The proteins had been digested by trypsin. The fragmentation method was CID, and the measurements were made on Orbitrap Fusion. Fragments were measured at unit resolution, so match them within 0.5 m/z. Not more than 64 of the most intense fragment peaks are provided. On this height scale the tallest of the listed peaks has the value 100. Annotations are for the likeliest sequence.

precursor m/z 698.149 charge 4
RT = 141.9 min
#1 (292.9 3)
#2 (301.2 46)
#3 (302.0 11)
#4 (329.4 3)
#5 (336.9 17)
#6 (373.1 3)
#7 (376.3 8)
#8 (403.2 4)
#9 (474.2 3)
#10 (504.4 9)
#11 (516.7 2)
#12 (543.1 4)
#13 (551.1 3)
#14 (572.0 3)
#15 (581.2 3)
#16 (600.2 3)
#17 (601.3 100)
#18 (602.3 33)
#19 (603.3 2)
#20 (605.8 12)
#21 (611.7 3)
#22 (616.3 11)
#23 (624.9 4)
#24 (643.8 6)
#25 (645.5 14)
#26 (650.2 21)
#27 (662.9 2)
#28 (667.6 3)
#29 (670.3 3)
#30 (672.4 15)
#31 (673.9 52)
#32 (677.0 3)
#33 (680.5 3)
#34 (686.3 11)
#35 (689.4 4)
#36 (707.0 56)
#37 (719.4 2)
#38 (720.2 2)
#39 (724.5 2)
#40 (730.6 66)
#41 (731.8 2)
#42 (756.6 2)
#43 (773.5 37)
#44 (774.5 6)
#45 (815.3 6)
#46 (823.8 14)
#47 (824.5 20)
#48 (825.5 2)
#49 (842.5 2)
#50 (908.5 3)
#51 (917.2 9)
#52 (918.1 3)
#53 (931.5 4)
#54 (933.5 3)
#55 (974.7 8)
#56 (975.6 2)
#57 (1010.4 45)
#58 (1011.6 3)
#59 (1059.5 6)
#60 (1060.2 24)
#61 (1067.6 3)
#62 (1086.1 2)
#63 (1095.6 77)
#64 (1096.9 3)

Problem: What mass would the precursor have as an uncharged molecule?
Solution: (m/z − 1.00728) × 4 = 2788.567 Da.

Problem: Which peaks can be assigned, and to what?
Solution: 376.3 -> y1 | 504.4 -> y2 | 601.3 -> y3 | 336.9 -> y4++ | 842.5 -> y6 | 329.4 -> b1 | 1011.6 -> b7 | 773.5 -> b12++ | 823.8 -> b13++ | 917.2 -> b14++ | 974.7 -> b15++ | 1010.4 -> b16++ | 1095.6 -> b18++ | 680.5 -> b4-H2O | 301.2 -> a1 | 672.4 -> y4 or y10++ | 602.3 -> y3 isotope

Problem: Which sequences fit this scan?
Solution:
* [TMT6plex]-VQQLIAEGLHQVTWDAVAPQK[TMT6plex] (0.99)

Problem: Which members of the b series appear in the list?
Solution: b1, b7, b12, b13, b14, b15, b16 and b18.

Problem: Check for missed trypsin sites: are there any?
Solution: Zero.

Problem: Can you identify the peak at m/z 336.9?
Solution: It is y4++ at m/z 336.9: the last 4 residues (APQK), charge 2+.

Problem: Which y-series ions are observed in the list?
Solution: y1, y2, y3, y4 and y6.